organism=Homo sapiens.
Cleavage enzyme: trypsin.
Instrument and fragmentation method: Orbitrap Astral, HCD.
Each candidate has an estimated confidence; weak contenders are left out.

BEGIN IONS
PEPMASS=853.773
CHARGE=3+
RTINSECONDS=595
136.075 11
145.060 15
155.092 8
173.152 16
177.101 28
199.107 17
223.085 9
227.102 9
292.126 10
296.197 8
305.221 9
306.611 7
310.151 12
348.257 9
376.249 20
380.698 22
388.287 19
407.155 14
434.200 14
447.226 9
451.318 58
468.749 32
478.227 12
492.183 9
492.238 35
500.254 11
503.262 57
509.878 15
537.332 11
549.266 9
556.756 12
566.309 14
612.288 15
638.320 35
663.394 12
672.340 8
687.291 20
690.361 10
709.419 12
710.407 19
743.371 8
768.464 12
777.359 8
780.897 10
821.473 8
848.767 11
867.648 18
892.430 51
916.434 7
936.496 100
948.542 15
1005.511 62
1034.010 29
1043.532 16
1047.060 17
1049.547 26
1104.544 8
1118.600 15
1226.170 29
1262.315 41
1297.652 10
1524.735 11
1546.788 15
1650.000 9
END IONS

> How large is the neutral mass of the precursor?
From (m/z − 1.00728) × 3 we get 2558.297 Da.

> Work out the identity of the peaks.
292.126 [int. SGF]; 348.257 [a1]; 376.249 [b1]; 407.155 [int. SGFD]; 451.318 [y1]; 468.749 [y6++]; 710.407 [y4]; 892.430 [b6]; 936.496 [y6]; 1005.511 [b7]; 1118.600 [b8]; 1297.652 [y9]; 1524.735 [b12]

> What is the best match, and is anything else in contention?
(tmtpro)-AAEDSNLISGFDVPEGSDK(tmtpro) 99%

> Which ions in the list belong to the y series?
y1, y4, y6 and y9.

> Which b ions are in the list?
b1, b6, b7, b8 and b12.

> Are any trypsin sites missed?
None were missed.